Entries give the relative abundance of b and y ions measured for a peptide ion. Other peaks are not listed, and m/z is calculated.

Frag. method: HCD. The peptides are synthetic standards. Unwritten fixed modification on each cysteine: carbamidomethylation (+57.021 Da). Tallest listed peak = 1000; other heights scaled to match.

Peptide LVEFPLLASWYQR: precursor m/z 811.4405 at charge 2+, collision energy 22
175.1190 60 "y1"
213.1598 360 "b2"
303.1775 50 "y2"
342.2024 540 "b3"
466.2408 100 "y3"
489.2708 390 "b4"
567.3087 340 "y9++"
586.3235 50 "b5"
640.8430 310 "y10++"
652.3202 90 "y4"
699.4076 80 "b6"
705.3643 150 "y11++"
739.3522 300 "y5"
754.8984 20 "y12++"
810.3893 400 "y6"
812.4916 170 "b7"
883.5287 120 "b8"
923.4734 120 "y7"
970.5608 40 "b9"
1036.5575 70 "y8"
1133.6102 1000 "y9"
1156.6401 20 "b10"
1280.6786 140 "y10"
1319.7035 10 "b11"
1409.7212 140 "y11"

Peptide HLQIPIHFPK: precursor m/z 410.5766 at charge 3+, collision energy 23
147.1128 280 "y1"
244.1656 200 "y2"
251.1503 310 "b2"
264.6501 290 "y4++"
295.1765 310 "b5++"
369.7185 500 "y6++"
379.2088 700 "b3"
391.2340 280 "y3"
420.2480 410 "b7++"
426.2605 70 "y7++"
490.2898 60 "y8++"
492.2929 1000 "b4"
493.7822 270 "b8++"
528.2929 590 "y4"
542.3085 90 "b9++"
546.8318 110 "y9++"
589.3456 40 "b5"
641.3770 160 "y5"
702.4297 230 "b6"
738.4297 830 "y6"

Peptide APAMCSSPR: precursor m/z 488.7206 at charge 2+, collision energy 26
169.0972 190 "b2"
175.1190 20 "y1"
240.1343 130 "b3"
272.1717 30 "y2"
303.6368 20 "y5++"
359.2037 30 "y3"
369.1571 30 "y6++"
371.1747 50 "b4"
404.6757 20 "y7++"
446.2358 110 "y4"
453.2020 1000 "y8++"
606.2664 270 "y5"
737.3069 250 "y6"
808.3440 450 "y7"
905.3968 50 "y8"

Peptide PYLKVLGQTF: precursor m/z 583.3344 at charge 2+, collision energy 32
166.0863 660 "y1"
261.1234 830 "b2"
267.1339 1000 "y2"
357.7311 20 "b6++"
374.2074 330 "b3"
395.1925 20 "y3"
450.2711 90 "b8++"
452.2140 20 "y4"
500.7949 100 "b9++"
502.3024 200 "b4"
565.2980 50 "y5"
601.3708 210 "b5"
664.3665 30 "y6"
714.4549 200 "b6"
771.4763 70 "b7"
792.4614 120 "y7"
899.5349 230 "b8"
905.5455 240 "y8"
1000.5826 60 "b9"
1068.6088 130 "y9"

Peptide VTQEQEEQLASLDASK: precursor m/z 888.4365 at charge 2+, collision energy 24
147.1128 90 "y1"
201.1234 130 "b2"
234.1448 250 "y2"
305.1819 280 "y3"
329.1819 130 "b3"
420.2089 560 "y4"
458.2245 350 "b4"
533.2930 260 "y5"
586.2831 230 "b5"
620.3250 1000 "y6"
659.8279 50 "y12++"
691.3621 890 "y7"
715.3257 210 "b6"
724.3492 40 "y13++"
788.3785 580 "y14++"
804.4462 510 "y8"
838.9023 270 "y15++"
844.3683 140 "b7"
932.5048 400 "y9"
972.4269 190 "b8"
1061.5474 560 "y10"
1085.5110 270 "b9"
1156.5481 220 "b10"
1190.5900 640 "y11"
1243.5801 50 "b11"
1318.6486 480 "y12"
1356.6642 20 "b12"
1447.6910 470 "y13"
1471.6910 30 "b13"
1542.7281 20 "b14"
1575.7496 70 "y14"
1629.7603 10 "b15"